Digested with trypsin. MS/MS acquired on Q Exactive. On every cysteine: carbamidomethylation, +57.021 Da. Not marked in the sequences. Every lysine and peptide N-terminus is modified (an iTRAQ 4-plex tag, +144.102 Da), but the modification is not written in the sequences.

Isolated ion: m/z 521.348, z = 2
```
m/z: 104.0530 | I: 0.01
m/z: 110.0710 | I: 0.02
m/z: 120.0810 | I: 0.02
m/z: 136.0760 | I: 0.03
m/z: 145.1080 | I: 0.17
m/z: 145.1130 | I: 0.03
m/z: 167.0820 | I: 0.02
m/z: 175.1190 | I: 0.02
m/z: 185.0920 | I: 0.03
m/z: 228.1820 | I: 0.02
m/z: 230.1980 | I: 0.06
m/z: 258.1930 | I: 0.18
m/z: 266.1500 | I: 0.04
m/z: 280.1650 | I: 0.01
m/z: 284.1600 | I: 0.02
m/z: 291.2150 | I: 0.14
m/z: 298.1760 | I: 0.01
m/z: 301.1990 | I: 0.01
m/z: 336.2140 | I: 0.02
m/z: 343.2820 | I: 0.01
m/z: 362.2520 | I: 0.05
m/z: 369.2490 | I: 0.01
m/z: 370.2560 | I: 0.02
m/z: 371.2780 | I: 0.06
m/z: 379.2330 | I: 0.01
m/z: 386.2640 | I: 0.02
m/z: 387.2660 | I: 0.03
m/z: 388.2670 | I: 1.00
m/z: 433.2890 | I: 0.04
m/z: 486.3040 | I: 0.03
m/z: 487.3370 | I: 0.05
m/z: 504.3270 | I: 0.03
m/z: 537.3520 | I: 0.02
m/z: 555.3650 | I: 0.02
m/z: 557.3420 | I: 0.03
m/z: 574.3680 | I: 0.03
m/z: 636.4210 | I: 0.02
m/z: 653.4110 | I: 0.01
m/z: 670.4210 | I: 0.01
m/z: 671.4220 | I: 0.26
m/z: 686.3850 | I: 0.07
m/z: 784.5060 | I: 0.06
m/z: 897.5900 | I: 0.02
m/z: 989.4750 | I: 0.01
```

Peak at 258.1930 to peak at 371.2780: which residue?
The separation is 113.0850, consistent with leucine or isoleucine (L/I) at residue mass 113.0841.

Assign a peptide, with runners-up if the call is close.
ILPSVPK
Chance of being right: 99%

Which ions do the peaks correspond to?
* 145.1080 = tag ion
* 167.0820 = int PS-H2O
* 185.0920 = int PS
* 230.1980 = a1
* 258.1930 = b1
* 266.1500 = int PSV-H2O
* 280.1650 = int LPS-H2O
* 284.1600 = int PSV
* 291.2150 = y1
* 298.1760 = int LPS
* 336.2140 = y5(2+)
* 343.2820 = a2
* 370.2560 = y2-H2O
* 371.2780 = b2
* 388.2670 = y2
* 487.3370 = y3
* 537.3520 = b4-H2O
* 555.3650 = b4
* 557.3420 = y4-NH3
* 574.3680 = y4
* 636.4210 = b5-H2O
* 653.4110 = y5-H2O
* 671.4220 = y5
* 784.5060 = y6